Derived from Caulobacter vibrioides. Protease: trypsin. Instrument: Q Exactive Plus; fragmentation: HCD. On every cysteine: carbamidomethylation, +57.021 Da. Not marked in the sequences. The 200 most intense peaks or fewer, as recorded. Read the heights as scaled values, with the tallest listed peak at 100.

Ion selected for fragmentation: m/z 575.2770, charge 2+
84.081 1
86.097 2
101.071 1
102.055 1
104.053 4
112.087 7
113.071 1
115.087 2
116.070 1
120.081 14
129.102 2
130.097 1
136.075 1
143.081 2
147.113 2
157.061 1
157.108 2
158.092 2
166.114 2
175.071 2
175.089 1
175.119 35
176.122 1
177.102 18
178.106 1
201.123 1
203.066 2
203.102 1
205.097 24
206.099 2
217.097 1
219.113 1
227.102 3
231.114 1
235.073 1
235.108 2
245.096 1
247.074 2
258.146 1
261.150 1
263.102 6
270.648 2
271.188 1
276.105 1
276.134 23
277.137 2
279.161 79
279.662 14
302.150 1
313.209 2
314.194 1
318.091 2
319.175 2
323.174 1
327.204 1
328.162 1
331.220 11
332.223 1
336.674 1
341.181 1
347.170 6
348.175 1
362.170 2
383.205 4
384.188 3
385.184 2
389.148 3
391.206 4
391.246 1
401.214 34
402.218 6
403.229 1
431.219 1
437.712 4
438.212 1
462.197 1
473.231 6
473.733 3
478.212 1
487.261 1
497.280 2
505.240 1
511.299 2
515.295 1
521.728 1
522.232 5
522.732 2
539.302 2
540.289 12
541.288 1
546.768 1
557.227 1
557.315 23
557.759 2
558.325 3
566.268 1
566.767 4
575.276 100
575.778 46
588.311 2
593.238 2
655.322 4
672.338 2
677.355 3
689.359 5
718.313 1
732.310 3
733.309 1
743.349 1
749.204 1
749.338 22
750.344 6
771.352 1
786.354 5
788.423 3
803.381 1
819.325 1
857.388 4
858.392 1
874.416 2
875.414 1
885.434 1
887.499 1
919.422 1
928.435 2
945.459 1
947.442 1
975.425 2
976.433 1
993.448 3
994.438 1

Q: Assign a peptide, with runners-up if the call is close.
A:
1. GFAAMDPERR [99%]

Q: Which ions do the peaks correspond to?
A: 102.055: immonium E | 104.053: immonium M | 112.087: immonium R-NH3 | 115.087: internal-AA-CO | 120.081: immonium F | 143.081: internal-AA | 157.108: y1-H2O | 158.092: y1-NH3 | 175.119: y1 | 176.122: y1 13C | 177.102: a2 | 178.106: a2 13C | 205.097: b2 | 206.099: b2 13C | 219.113: internal-FA | 227.102: internal-PE | 247.074: internal-MD | 276.134: b3 | 277.137: b3 13C | 313.209: y2-H2O | 314.194: y2-NH3 | 319.175: a4 | 328.162: y5-NH3(2+) | 331.220: y2 | 332.223: y2 13C | 336.674: y5(2+) | 347.170: b4 | 348.175: b4 13C | 383.205: internal-PER | 389.148: internal-AAMD | 437.712: y7(2+) | 438.212: y7(2+) 13C | 473.231: y8(2+) | 473.733: y8(2+) 13C | 478.212: b5 | 539.302: y4-H2O | 540.289: y4-NH3 | 541.288: y4-NH3 13C | 546.768: y9(2+) | 557.315: y4 | 566.268: precursor-H2O(2+) | 566.767: precursor-NH3(2+) | 575.276: precursor(2+) | 575.778: precursor(2+) 13C | 593.238: b6 | 655.322: y5-NH3 | 672.338: y5 | 786.354: y6-NH3 | 803.381: y6 | 819.325: b8 | 857.388: y7-NH3 | 858.392: y7-NH3 13C | 874.416: y7 | 875.414: y7 13C | 928.435: y8-NH3 | 945.459: y8 | 947.442: a9 | 975.425: b9 | 976.433: b9 13C

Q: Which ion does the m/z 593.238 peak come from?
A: Peak m/z 593.238 -> b6: the first 6 residues (GFAAMD), charge 1+.

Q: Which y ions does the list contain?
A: y1, y2, y4, y5, y6, y7, y8 and y9.

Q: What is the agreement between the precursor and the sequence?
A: m/z (calc) = 575.2771; error = -0.2 ppm.

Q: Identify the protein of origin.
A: General stress protein GsiB (CCNA_01236, A0A0H3C7G4), residues 22 to 31.